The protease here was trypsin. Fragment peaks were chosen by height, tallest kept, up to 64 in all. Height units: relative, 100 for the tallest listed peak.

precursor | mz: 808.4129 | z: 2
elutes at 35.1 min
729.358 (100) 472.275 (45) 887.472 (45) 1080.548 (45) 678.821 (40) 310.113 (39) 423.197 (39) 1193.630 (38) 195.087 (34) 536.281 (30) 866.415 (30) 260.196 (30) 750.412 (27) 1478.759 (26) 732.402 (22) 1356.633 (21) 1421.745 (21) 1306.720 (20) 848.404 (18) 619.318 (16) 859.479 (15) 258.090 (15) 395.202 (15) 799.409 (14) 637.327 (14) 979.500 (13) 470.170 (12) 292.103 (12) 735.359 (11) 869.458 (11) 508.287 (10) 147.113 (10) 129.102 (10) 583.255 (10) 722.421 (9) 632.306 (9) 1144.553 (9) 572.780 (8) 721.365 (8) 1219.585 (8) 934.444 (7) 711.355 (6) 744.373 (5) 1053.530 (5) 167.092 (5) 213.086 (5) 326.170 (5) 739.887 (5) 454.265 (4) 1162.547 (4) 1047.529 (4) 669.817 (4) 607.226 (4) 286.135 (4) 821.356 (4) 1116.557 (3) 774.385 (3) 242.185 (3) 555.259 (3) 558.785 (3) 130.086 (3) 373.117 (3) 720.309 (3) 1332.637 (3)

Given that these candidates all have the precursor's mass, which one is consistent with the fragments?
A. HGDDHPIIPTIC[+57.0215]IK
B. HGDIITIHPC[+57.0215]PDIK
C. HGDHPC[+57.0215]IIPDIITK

B, i.e. HGDIITIHPC[+57.0215]PDIK. Matched b and y fragment ions: 11 for A, 25 for B and 8 for C.

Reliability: 90%
What each peak is:
m/z 147.113: y1 +K
m/z 260.196: y2 +I
m/z 472.275: y4 +PD
m/z 632.306: y5 +C[+57.0215]
m/z 729.358: y6 +P
m/z 866.415: y7 +H
m/z 979.500: y8 +I
m/z 1080.548: y9 +T
m/z 1193.630: y10 +I
m/z 1306.720: y11 +I
m/z 1421.745: y12 +D
m/z 1478.759: y13 +G
m/z 739.887: y13 2+
m/z 195.087: b2 +HG
m/z 310.113: b3 +D
m/z 423.197: b4 +I
m/z 536.281: b5 +I
m/z 637.327: b6 +T
m/z 750.412: b7 +I
m/z 887.472: b8 +H
m/z 1144.553: b10 +PC[+57.0215]
m/z 572.780: b10 2+
m/z 1356.633: b12 +PD
m/z 678.821: b12 2+
m/z 735.359: b13 2+ +I
m/z 129.102: y1-H2O
m/z 130.086: y1-NH3
m/z 242.185: y2-H2O
m/z 454.265: y4-H2O
m/z 848.404: y7-H2O
m/z 292.103: b3-H2O
m/z 619.318: b6-H2O
m/z 732.402: b7-H2O
m/z 869.458: b8-H2O
m/z 669.817: b12-H2O 2+
m/z 167.092: a2
m/z 395.202: a4
m/z 508.287: a5
m/z 722.421: a7
m/z 859.479: a8
m/z 1116.557: a10
m/z 799.409: parent-H2O 2+
m/z 213.086: int. PD
m/z 258.090: int. PC[+57.0215]
m/z 326.170: int. PDI
m/z 373.117: int. C[+57.0215]PD
m/z 470.170: int. PC[+57.0215]PD
m/z 583.255: int. PC[+57.0215]PDI